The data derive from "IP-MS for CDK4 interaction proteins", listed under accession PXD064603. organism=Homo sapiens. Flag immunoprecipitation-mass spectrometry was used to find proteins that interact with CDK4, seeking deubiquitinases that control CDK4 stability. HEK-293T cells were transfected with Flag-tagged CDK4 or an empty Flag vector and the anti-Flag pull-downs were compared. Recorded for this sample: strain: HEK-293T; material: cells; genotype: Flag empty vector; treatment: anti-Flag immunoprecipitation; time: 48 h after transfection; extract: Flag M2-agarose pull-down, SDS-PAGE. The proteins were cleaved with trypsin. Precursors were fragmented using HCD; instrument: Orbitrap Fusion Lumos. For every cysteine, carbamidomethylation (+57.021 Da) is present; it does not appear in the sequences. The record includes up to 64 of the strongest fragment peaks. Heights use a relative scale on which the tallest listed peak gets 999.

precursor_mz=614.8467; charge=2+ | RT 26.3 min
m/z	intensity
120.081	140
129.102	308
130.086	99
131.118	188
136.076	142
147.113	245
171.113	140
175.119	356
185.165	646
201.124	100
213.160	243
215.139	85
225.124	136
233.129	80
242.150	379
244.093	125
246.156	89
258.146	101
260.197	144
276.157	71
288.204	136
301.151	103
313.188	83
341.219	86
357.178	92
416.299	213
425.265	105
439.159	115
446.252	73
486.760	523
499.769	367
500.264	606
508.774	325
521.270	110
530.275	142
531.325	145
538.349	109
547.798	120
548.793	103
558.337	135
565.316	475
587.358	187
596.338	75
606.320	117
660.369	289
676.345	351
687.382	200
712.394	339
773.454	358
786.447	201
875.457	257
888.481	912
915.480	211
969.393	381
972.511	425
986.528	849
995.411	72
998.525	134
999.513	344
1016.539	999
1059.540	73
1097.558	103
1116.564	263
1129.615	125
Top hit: VLQDLEDKIR
Match probability: 0.99
Mods: none; Formula: C53H93N15O18; Precursor error: -2.8 ppm; Share of listed intensity explained: 48%; Bond coverage: 9 of 9; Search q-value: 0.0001; From protein: Pleckstrin homology domain-containing family A member 7 (PLEKHA7, Q6IQ23); Protein's organism: Homo sapiens
Assignments:
120.081	140	?
129.102	308	?
130.086	99	?
131.118	188	?
136.076	142	?
147.113	245	?
171.113	140	?
175.119	356	y1
185.165	646	a2
201.124	100	?
213.160	243	b2
215.139	85	?
225.124	136	?
233.129	80	?
242.150	379	internal LQ
244.093	125	internal QD
246.156	89	?
258.146	101	?
260.197	144	?
276.157	71	?
288.204	136	y2
301.151	103	?
313.188	83	?
341.219	86	b3
357.178	92	internal LQD
416.299	213	y3
425.265	105	?
439.159	115	?
446.252	73	?
486.760	523	?
499.769	367	y8-18^2
500.264	606	y8-17^2
508.774	325	y8^2
521.270	110	?
530.275	142	?
531.325	145	y4
538.349	109	?
547.798	120	?
548.793	103	?
558.337	135	?
565.316	475	y9^2
587.358	187	?
596.338	75	?
606.320	117	?
660.369	289	y5
676.345	351	?
687.382	200	?
712.394	339	?
773.454	358	y6
786.447	201	?
875.457	257	?
888.481	912	y7
915.480	211	?
969.393	381	?
972.511	425	?
986.528	849	?
995.411	72	?
998.525	134	y8-18
999.513	344	y8-17
1016.539	999	y8
1059.540	73	?
1097.558	103	?
1116.564	263	?
1129.615	125	y9